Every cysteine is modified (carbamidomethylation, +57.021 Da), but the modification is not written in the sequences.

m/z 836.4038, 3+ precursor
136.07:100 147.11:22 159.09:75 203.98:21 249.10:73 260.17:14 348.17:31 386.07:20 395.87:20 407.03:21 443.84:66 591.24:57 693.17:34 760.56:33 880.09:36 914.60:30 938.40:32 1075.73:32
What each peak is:
* 147.11 = y1
* 249.10 = b2
* 348.17 = b3
* 938.40 = b8
* 591.24 = int. PYSQD
* 136.07 = immonium Y
* 159.09 = immonium W
Match: [-17.0265]-QHVPYSQDWYENQFISLIEK (toss-up, 60%)

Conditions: Sample details: material: cell pellet. Proteins were subjected to digestion with trypsin. Instrument for these spectra: Q Exactive.